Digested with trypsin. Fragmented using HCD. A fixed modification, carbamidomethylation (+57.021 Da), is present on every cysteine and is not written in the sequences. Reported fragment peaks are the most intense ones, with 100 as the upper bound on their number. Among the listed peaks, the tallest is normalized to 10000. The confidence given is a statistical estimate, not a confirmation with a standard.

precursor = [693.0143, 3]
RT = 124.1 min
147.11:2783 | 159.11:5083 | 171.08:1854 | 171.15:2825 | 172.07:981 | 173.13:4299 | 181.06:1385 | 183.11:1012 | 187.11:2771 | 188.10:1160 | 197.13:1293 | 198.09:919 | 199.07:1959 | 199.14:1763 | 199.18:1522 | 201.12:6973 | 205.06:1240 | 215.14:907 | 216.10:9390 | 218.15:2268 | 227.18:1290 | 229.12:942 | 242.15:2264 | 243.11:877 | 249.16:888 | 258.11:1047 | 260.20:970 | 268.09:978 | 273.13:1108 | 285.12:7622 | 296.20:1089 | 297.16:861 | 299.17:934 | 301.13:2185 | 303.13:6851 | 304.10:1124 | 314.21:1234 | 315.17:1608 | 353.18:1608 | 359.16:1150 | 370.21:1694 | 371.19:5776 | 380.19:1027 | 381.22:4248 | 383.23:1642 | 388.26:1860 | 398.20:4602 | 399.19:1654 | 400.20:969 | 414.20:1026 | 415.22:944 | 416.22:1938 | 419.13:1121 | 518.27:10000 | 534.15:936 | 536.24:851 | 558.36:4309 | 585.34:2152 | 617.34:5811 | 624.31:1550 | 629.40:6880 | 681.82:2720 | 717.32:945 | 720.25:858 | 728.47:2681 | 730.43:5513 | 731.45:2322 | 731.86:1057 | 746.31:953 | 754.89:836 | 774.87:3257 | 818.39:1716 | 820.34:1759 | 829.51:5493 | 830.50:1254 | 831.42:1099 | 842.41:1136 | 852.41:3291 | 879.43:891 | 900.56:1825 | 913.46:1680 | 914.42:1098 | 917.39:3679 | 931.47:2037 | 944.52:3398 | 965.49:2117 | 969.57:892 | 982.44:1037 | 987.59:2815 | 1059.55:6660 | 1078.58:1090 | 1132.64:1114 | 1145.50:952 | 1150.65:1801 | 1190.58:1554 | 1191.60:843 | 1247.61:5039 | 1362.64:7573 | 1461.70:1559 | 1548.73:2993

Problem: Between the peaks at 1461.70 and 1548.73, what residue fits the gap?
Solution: The two peaks differ by 87.03; this matches serine (S), residue mass 87.03.

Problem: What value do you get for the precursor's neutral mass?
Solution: 2076.021 Da; that is (m/z − 1.00728) times 3.

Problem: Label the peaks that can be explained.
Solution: 147.11 [y1 +K], 218.15 [y2 +A], 381.22 [y3 +Y], 518.27 [y4 +H], 617.34 [y5 +V], 730.43 [y6 +L], 944.52 [y8 +DV], 1059.55 [y9 +D], 1190.58 [y10 +M], 1247.61 [y11 +G], 624.31 [y11++], 1362.64 [y12 +D], 681.82 [y12++], 1461.70 [y13 +V], 1548.73 [y14 +S], 774.87 [y14++], 831.42 [y15++ +I], 931.47 [y17++ +SL], 216.10 [b2 +TN], 303.13 [b3 +S], 416.22 [b4 +L], 201.12 [y2-NH3], 198.09 [b2-H2O], 199.07 [b2-NH3], 285.12 [b3-H2O], 398.20 [b4-H2O], 399.19 [b4-NH3], 188.10 [a2], 159.11 [internal SV-CO], 187.11 [internal SV], 199.18 [internal LI-CO], 227.18 [internal LI], 273.13 [internal HY-CO], 296.20 [internal SLI-H2O], 297.16 [internal NSL-H2O], 301.13 [internal HY], 304.10 [internal DGM], 314.21 [internal SLI], 315.17 [internal NSL], 359.16 [internal SVDG], 400.20 [internal VHY], 415.22 [internal ISVD], 419.13 [internal DGMD]

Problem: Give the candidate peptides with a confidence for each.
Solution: TNSLISVDGMDDVLVHYAK
Assignment confidence: firm
Other candidates: none